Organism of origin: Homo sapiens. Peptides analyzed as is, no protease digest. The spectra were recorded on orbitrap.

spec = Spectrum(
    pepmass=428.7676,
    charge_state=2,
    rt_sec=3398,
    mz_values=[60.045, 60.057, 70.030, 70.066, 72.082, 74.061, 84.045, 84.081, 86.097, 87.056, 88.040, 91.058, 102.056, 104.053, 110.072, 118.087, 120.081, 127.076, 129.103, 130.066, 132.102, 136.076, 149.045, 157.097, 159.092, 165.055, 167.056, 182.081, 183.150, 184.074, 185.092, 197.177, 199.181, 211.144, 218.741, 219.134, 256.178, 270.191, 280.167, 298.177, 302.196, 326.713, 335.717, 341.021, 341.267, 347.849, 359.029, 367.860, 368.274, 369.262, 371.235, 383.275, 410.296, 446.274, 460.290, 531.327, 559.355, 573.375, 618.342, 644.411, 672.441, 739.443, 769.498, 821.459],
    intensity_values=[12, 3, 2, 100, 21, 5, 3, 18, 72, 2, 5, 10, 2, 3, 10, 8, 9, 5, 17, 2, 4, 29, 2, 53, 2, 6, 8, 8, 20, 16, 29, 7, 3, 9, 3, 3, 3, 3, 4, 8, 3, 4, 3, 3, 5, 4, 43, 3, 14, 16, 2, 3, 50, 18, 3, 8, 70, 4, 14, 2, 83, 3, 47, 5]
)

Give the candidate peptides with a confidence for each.
SPLIRATV, probability 98%

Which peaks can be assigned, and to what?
{"immonium P": 70.07, "y6": 672.44, "immonium L/I": 86.10, "y5": 559.36, "a2": 157.10, "y7": 769.50, "b2": 185.09, "immonium V": 72.08, "internal PL-CO": 183.15, "y4": 446.27, "a1": 60.05, "internal PL": 211.14, "b3": 298.18, "y1": 118.09, "immonium T": 74.06, "b3-H2O": 280.17, "y2": 219.13, "internal LIR": 383.28, "b7": 739.44, "internal IR": 270.19}

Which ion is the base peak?
The peak at m/z 70.066 is immonium P: the immonium ion of proline.

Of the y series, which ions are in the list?
y1, y2, y4, y5, y6 and y7.

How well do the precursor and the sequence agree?
We calculate m/z 428.7662, so the error is +3.3 ppm.